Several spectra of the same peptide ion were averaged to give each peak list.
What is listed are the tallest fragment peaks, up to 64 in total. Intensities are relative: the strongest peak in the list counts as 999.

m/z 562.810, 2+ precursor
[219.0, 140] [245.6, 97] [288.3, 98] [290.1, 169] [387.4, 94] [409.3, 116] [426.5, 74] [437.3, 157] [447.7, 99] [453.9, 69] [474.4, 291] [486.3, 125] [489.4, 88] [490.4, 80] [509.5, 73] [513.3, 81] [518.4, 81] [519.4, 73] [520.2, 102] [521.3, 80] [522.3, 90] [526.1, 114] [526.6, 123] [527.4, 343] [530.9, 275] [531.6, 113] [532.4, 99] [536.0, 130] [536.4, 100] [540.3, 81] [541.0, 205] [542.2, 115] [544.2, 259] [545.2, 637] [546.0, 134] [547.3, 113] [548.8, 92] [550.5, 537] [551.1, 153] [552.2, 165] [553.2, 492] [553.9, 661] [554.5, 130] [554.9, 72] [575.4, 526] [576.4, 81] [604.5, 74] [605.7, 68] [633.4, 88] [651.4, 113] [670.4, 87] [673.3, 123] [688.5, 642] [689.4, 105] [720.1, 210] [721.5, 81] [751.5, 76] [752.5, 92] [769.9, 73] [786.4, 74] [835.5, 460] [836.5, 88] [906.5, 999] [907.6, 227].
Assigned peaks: 288.3 = y2+, 387.4 = y3+, 474.4 = y4+, 575.4 = y5+, 688.5 = y6+, 835.5 = y7+, 906.5 = y8+, 453.9 = y8++, 527.4 = y9++, 219.0 = b2+, 290.1 = b3+, 437.3 = b4+, 550.5 = b5+, 651.4 = b6+, 633.4 = b6-H2O+, 409.3 = a4+ or y7-H2O++, 553.9 = precursor-H2O++, 576.4 = y5+ 13C, 689.4 = y6+ 13C, 836.5 = y7+ 13C, 907.6 = y8+ 13C
Peptide call: AM(ox)AFLTSVIR
Est. probability: 0.99
Not ruled out: none found
PTMs: oxidation on M2
Molecular formula: C50H85N13O14S
Matched intensity: 51%
From protein: Importin-alpha re-exporter (kap109, O13671)
Residues: 308-317
Protein's organism: Schizosaccharomyces pombe
Order not fixed by the main ion series: I9-R10

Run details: The sample is from Schizosaccharomyces pombe. MS/MS fragmentation: CID. Fragment m/z values are accurate only to about 0.5.